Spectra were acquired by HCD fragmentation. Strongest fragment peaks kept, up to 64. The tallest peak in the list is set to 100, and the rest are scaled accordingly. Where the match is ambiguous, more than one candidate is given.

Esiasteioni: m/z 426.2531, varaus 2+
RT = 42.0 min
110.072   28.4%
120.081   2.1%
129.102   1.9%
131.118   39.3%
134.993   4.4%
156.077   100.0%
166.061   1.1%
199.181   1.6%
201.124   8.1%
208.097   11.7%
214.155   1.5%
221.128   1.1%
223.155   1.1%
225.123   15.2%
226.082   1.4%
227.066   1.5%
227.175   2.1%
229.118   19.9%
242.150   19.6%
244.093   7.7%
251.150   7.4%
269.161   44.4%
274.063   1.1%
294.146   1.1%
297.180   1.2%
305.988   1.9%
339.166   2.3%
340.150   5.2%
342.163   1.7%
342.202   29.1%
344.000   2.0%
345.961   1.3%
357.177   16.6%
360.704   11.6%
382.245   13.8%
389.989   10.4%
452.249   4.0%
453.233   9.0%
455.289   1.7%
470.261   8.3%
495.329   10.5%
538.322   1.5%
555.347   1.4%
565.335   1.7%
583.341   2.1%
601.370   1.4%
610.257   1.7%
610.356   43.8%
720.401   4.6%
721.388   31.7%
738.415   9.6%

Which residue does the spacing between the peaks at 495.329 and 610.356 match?
The difference is 115.027, which corresponds to aspartate (D), residue mass 115.027.

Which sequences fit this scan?
LQDLLLH, 0.99

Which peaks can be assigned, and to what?
110.072 is imm. H | 156.077 is y1 | 199.181 is int LL-28 | 201.124 is int DL-28 | 214.155 is a2 | 225.123 is b2-17 | 227.175 is int LL | 229.118 is int DL | 242.150 is b2 | 244.093 is int QD | 251.150 is y2-18 | 269.161 is y2 | 339.166 is b3-18 | 340.150 is b3-17 | 342.202 is int DLL | 357.177 is b3 | 360.704 is y6-18^2 | 382.245 is y3 | 452.249 is b4-18 | 453.233 is b4-17 | 455.289 is int DLLL | 470.261 is b4 | 495.329 is y4 | 555.347 is a5 | 565.335 is b5-18 | 583.341 is b5 | 610.356 is y5 | 720.401 is y6-18 | 721.388 is y6-17 | 738.415 is y6

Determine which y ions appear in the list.
y1, y2, y3, y4, y5 and y6.